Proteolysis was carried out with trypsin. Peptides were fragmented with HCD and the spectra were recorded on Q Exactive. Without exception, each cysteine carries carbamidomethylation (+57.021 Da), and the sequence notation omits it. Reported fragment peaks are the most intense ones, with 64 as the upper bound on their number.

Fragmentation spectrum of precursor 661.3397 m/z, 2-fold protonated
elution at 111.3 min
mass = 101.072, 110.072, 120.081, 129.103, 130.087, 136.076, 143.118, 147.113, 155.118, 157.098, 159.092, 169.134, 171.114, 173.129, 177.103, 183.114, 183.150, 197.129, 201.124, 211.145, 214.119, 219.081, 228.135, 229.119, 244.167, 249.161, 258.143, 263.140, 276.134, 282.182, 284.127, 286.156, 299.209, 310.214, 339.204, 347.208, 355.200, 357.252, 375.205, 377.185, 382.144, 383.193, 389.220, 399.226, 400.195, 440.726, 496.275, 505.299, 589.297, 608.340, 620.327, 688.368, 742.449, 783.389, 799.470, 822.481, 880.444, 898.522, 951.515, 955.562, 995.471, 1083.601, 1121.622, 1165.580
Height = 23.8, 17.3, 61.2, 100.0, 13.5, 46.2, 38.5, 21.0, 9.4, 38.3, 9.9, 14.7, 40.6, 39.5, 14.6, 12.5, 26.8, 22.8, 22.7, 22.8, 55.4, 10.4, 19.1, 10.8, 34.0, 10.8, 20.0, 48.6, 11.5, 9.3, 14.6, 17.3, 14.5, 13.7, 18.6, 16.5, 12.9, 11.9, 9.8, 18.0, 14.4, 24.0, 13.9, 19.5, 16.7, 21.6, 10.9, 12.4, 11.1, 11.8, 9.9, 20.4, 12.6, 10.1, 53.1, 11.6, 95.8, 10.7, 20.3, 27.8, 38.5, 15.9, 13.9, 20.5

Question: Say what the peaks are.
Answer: 129.103: a1 | 880.444: y8 | 214.119: b2 | 136.076: imm Y | 995.471: y9 | 157.098: b1 | 383.193: y7-18^2 | 440.726: y8^2 | 147.113: y1 | 1165.580: y11 | 258.143: int(TGV) | 299.209: a3 | 130.087: y1-17 | 505.299: y5 | 783.389: y7 | 620.327: y6

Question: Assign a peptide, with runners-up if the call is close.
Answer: (+43.01)-LGLDPYDTTGVK, probability 0.85

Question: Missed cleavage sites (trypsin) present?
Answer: It has none.